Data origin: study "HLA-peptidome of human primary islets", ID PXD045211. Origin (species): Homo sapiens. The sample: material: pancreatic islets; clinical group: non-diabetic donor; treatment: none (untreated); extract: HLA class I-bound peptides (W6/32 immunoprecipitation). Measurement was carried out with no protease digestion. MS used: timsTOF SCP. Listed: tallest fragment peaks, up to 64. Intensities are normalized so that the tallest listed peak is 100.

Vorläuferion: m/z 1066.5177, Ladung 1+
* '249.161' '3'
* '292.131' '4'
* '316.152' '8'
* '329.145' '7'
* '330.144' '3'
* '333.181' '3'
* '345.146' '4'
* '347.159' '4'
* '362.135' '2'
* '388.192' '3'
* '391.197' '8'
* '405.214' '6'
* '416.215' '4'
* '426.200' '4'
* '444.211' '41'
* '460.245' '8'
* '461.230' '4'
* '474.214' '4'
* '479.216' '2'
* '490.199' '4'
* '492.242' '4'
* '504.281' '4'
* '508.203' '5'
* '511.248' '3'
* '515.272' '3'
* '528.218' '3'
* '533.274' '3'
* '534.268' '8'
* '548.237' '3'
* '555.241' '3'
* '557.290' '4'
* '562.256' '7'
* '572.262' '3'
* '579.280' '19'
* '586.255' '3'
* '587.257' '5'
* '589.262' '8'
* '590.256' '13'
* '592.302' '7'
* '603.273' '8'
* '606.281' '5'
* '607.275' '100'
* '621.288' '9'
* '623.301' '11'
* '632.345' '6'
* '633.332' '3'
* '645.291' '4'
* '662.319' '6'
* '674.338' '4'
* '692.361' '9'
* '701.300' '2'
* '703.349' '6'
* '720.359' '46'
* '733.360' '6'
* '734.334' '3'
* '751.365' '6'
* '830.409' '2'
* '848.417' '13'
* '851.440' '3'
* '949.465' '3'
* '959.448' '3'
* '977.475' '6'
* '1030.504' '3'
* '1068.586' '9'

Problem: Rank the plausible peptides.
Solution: SEVQYIQEA (99%)

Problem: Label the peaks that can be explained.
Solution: int. QY (292.131), b3+ (316.152), y3-H2O+ (329.145), y3-H2O+ iso1 (330.144), y3+ (347.159), int. VQY (391.197), int. QYI (405.214), a4+ (416.215), b4-H2O+ (426.200), b4+ (444.211), y4+ (460.245), int. VQYI (504.281), int. QYIQ (533.274), a5+ (579.280), b5-H2O+ (589.262), y5-NH3+ (606.281), b5+ (607.275), y5+ (623.301), a6+ (692.361), b6+ (720.359), y6-H2O+ (733.360), y6-NH3+ (734.334), y6+ (751.365), b7-H2O+ (830.409), b7+ (848.417), b8-H2O+ (959.448)

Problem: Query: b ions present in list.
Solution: b3, b4, b5, b6 and b7.

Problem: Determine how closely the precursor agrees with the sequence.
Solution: That is an error of +11.8 ppm, since the calculated m/z is 1066.5051.

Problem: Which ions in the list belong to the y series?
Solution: y3, y4, y5 and y6.